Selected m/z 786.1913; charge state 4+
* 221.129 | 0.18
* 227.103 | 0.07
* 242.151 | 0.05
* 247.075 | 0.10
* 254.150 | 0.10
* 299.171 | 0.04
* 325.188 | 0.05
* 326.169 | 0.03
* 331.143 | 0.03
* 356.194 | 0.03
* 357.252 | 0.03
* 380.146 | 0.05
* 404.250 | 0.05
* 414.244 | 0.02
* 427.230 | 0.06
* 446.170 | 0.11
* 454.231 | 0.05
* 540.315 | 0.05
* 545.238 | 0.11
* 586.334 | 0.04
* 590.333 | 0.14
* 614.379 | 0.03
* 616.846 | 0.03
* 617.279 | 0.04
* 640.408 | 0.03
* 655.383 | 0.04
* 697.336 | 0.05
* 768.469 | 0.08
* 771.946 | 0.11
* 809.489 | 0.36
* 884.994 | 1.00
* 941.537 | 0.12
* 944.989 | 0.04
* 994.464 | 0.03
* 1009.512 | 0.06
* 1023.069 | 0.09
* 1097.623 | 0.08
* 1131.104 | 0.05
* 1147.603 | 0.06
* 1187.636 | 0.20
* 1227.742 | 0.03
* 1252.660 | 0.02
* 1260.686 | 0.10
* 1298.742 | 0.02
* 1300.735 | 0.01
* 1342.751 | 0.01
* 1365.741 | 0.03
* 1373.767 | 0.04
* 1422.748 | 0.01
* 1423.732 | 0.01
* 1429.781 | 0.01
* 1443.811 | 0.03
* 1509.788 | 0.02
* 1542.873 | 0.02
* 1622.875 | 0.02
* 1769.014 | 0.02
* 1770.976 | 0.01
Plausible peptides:
#1 LIKDGIQLSEYLPEVTDLLRAEQLGSLK | 90%
Calculated monoisotopic mass: 3140.7333 Da | Bonds covered: 10 of 27 | Protein match: Nuclear pore complex protein Nup133 (Nup133, Q8R0G9) | Protein positions: 1107-1134 | Organism: Mus musculus | Precursor neutral mass: 3140.736 Da
Fragment ions: [(404.250, "y4"), (1227.742, "y11"), (614.379, "y11²⁺"), (1443.811, "y13"), (1542.873, "y14"), (771.946, "y14²⁺"), (884.994, "y16²⁺"), (590.333, "y16³⁺"), (941.537, "y17²⁺"), (1023.069, "y18²⁺"), (1131.104, "y20²⁺"), (1187.636, "y21²⁺"), (640.408, "b6"), (768.469, "b7"), (1097.623, "b10"), (1260.686, "b11"), (1373.767, "b12"), (540.315, "b10-H2O²⁺"), (227.103, "internal-PE"), (242.151, "internal-IQ"), (299.171, "internal-GIQ"), (326.169, "internal-PEV"), (380.146, "internal-SEY")]

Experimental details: This sample is of Mus musculus origin. Sample conditions: material: nuclear extract; extract: GFP-trap immunoprecipitate. Cleaved with trypsin. Data were collected with HCD fragmentation on Q Exactive HF-X.